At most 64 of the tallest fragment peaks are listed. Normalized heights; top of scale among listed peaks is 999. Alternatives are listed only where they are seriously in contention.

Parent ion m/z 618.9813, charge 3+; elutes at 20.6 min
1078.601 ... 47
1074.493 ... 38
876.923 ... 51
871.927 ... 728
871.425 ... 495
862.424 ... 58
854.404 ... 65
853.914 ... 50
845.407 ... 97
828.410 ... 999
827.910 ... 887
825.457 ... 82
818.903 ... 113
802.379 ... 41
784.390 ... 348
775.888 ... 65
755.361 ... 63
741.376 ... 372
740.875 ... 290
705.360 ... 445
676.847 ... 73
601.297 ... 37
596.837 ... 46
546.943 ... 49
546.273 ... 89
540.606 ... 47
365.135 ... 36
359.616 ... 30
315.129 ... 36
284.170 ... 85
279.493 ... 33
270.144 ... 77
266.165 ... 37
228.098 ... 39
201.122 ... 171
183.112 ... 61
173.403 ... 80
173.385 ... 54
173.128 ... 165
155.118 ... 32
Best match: LSSSAGC[Carbamidomethyl]NPRPPYALHK (confidence 99%)
Elemental formula: C80H127N25O24S
Mass error: +0.8 ppm
Matched intensity: 84%
Bond coverage: 10 of 16
Protein match: WD40-like Beta Propeller Repeat protein (FEAC_03170, A0A0D8FXK3)
Protein positions: 143-159
Neutral mass: 1853.922 Da
Annotation:
a2: 173.128
b2-H2O: 183.112
b2: 201.122
b3-H2O: 270.144
y2: 284.170
y10²⁺: 596.837
y11²⁺: 676.847
y12²⁺: 705.360
y13²⁺: 740.875
y13²⁺ M+1: 741.376
y14²⁺: 784.390
y15-H2O²⁺: 818.903
y7: 825.457
y15²⁺: 827.910
y15²⁺ M+1: 828.410
y16-H2O²⁺: 862.424
y16²⁺: 871.425
y16²⁺ M+1: 871.927
y9: 1078.601

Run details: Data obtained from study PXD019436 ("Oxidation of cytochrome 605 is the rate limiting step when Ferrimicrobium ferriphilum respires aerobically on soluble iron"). This sample is of Ferrimicrobium acidiphilum DSM 19497 origin. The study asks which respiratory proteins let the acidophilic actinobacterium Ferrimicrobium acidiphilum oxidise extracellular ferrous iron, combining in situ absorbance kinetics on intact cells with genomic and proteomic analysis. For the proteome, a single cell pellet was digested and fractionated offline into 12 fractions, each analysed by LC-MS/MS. Conditions of this sample: run type: fraction series; strain: DSM 19497; material: cells; fraction: basic reverse phase fraction 09. Enzyme: trypsin. Instrument: Orbitrap Fusion, HCD.